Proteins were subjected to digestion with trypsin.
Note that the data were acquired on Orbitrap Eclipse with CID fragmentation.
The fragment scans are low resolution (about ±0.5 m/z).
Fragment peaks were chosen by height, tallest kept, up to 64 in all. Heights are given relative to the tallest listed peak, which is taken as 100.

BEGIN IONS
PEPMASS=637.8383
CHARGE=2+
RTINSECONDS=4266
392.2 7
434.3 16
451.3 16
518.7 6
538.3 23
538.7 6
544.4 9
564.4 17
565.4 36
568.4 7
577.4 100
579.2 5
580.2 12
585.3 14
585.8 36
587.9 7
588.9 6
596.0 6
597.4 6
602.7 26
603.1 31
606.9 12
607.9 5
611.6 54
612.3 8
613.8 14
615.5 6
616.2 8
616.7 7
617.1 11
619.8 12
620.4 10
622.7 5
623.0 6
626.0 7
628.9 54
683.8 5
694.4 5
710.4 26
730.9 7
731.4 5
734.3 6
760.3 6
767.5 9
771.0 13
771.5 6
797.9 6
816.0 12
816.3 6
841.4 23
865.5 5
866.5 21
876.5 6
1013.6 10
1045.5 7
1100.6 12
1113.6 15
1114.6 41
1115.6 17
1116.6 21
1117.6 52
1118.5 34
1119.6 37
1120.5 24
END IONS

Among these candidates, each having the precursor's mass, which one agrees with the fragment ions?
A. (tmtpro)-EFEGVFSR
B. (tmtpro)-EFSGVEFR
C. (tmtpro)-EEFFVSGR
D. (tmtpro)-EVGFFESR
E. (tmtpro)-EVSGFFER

A, peptide (tmtpro)-EFEGVFSR.

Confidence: 99%
Fragment matches:
y5	565.4
y6	694.4
y7	841.4
b1	434.3
b3	710.4
b4	767.5
b5	866.5
b6	1013.6
b7	1100.6
y3-NH3	392.2
precursor-H2O^2	628.9